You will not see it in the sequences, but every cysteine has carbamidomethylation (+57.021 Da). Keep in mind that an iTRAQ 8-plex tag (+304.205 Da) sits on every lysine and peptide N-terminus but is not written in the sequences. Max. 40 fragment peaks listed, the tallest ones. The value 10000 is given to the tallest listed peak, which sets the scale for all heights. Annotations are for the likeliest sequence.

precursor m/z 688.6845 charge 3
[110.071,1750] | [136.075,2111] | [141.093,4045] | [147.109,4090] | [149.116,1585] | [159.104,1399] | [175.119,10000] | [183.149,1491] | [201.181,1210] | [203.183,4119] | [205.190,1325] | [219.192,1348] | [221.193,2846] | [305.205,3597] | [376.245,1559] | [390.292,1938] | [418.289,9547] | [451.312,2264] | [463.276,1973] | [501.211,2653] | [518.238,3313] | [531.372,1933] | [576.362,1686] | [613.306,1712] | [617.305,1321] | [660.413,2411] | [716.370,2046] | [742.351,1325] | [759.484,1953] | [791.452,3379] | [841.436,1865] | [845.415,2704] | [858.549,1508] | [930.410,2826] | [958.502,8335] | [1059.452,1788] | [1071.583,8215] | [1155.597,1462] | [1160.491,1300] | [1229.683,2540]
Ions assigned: [(175.119, "y1"), (613.306, "y4"), (742.351, "y5"), (930.410, "y7"), (1059.452, "y8"), (1160.491, "y9"), (376.245, "b1"), (463.276, "b2"), (576.362, "b3"), (791.452, "b5"), (136.075, "imm Y")]
Top candidate: ASITNLTEGMEYQFR
Conf.: confident
PTMs: only the fixed ones
Molecular formula: C83[13C]7H142N23[15N]O29S
Monoisotopic mass: 2063.0300 Da
Error: +0.8 ppm
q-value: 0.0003
From protein: Projectin (C7M84_009914, A0A423T5F8)
Precursor neutral mass: 2063.032 Da
Order taken from the database: T4-N5, G9-M10, Y12-F14

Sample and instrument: The sample is from Penaeus vannamei. Experimental condition: material: hepatopancreas; treatment: white spot syndrome virus infection; time: 12 h post infection. Protein digestion was performed with trypsin. The spectra were recorded on Q Exactive HF.